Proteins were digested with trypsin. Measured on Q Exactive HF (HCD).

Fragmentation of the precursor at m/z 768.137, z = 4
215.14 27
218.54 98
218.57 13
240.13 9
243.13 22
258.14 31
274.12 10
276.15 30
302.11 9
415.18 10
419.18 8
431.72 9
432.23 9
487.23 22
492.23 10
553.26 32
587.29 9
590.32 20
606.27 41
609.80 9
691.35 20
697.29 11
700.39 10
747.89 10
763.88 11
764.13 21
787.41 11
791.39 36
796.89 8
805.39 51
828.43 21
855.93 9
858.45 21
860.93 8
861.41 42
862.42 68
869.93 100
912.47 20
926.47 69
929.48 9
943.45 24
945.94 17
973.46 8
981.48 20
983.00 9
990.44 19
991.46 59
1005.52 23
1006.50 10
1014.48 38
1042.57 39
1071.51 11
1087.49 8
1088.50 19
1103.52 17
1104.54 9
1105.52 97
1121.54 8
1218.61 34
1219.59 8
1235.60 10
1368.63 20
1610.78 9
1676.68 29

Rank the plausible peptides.
KLESELQTLHSDLDELLNEAK[+57.0215]NSEEK, probability 0.90

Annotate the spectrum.
869.93 → b15++
1105.52 → y9
926.47 → b16++
862.42 → y7
991.46 → y8
805.39 → b14++
861.41 → b15-NH3++
606.27 → y5
1042.57 → b9
1014.48 → y17++
791.39 → y6
1218.61 → y10
553.26 → y9++
258.14 → y2-H2O
276.15 → y2
215.14 → int(TL)
943.45 → y24+++
243.13 → int(LE)
487.23 → y8-H2O++
764.13 → parent-NH3++++ isotope
828.43 → y21+++
912.47 → b8-NH3
590.32 → b10++
691.35 → b12++
1088.50 → y9-NH3
945.94 → y16++
763.88 → parent-NH3++++
700.39 → b6
492.23 → y4
747.89 → b13++
431.72 → y7++
1104.54 → b19++
929.48 → b8
983.00 → b17++
609.80 → y10++
796.89 → b14-NH3++
860.93 → b15-H2O++
1121.54 → y19++
973.46 → y8-H2O
1087.49 → y9-H2O

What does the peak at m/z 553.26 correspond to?
The peak at m/z 553.26 belongs to y9++, i.e. the last 9 residues (NEAKNSEEK), charge 2+.

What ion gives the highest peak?
Peak at m/z 869.93, assigned b15++: the first 15 residues (KLESELQTLHSDLDE), charge 2+.

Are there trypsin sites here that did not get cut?
1 (after K1).

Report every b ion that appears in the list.
b6, b8, b9, b10, b12, b13, b14, b15, b16, b17 and b19.